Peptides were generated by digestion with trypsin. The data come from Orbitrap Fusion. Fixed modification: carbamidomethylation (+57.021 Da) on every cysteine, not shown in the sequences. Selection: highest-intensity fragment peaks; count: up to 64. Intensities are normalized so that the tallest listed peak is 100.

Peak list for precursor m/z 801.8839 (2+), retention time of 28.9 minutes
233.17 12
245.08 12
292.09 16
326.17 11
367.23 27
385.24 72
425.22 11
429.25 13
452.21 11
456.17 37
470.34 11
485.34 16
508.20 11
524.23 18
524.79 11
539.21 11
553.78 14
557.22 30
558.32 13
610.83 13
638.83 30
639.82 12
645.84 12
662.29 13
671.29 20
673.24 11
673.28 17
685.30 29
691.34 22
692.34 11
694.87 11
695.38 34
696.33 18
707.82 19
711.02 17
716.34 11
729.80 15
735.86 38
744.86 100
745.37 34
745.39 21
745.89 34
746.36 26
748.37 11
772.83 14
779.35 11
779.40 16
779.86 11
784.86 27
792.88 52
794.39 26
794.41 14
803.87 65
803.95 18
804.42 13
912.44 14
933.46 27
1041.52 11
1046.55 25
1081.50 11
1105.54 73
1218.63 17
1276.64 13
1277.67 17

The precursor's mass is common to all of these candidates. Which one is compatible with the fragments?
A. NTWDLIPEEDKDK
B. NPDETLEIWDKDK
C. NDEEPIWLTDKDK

Best fit: B
Matched b and y ions: 1 for A, 11 for B and 2 for C.

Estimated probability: 99%
Interpreted peaks: 456.17 [b4] | 539.21 [b5-H2O] | 557.22 [b5] | 638.83 [y10++] | 685.30 [int. PDETLE] | 691.34 [y5] | 696.33 [y11++] | 735.86 [y12-H2O++] | 744.86 [y12++] | 792.88 [precursor-H2O++] | 804.42 [y6] | 912.44 [b8] | 933.46 [y7] | 1046.55 [y8] | 1081.50 [b9-NH3] | 1276.64 [y10]